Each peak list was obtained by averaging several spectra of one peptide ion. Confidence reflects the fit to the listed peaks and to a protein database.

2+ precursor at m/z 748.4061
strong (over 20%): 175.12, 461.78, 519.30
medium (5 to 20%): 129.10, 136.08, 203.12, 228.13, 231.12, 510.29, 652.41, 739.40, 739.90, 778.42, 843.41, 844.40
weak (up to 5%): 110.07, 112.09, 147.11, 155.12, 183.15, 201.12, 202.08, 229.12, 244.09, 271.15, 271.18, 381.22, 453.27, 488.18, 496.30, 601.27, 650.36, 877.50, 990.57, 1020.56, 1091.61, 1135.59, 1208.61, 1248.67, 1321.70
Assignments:
y1 +R	175.12
y6	652.41
y8²⁺ +NR	461.78
y9²⁺ +N(deam)	519.30
b2 +VM	231.12
b7	844.40
b11	1208.61
b12 +L	1321.70
y2-NH3	271.18
y8-NH3²⁺	453.27
y9-NH3	1020.56
y10-NH3	1135.59
y11-NH3	1248.67
a2	203.12
p-H2O²⁺	739.40
p-NH3²⁺	739.90
int(ID-CO)	201.12
int(ID)	229.12
int(NR)	271.15
immonium R-NH3	112.09
Leading candidate: VMIDN(deam)NRPPAVLR
Certainty: probable, 95%
Modified residues: deamidation on N5
Elemental formula: C64H110N20O19S
Intensity explained: 73%
Bond coverage: 6 of 12
Protein: Fructose-bisphosphate aldolase class 1 (fbaB, P0A991)
Protein's organism: Escherichia coli
Residues whose order the peaks leave open: V1-M2, I3-D4, N6-R7, P8-V11

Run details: The sample was sourced from Escherichia coli. These are HCD spectra.